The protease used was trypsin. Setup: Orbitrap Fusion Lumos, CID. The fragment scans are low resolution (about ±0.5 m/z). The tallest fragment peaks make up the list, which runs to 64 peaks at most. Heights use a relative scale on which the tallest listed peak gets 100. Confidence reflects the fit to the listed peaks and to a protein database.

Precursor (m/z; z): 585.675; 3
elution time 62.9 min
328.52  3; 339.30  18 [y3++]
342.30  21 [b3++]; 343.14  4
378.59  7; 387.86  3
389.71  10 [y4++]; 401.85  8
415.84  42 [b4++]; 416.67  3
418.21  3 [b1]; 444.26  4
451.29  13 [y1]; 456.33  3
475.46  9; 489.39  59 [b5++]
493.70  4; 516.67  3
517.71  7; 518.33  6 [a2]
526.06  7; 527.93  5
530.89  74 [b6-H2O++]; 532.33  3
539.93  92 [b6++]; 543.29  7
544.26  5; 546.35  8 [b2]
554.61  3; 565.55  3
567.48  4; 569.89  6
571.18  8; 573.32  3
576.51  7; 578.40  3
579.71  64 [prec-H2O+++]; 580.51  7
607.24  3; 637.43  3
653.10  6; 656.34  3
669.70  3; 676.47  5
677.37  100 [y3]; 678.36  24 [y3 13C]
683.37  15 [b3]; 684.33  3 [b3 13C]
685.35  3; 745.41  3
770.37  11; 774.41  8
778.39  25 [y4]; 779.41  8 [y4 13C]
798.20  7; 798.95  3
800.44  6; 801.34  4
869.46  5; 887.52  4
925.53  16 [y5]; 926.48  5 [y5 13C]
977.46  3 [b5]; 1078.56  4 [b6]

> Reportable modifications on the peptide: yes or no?
Yes. What should be reported: a TMTpro tag on the N-terminus and a TMTpro tag on K9.

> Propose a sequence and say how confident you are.
1. (+304.21)-LQHFFTPEK(+304.21): 99%

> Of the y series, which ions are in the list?
y1, y3, y4 and y5.

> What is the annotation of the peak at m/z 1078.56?
You are looking at b6 at m/z 1078.56, which corresponds to the first 6 residues (LQHFFT), charge 1+.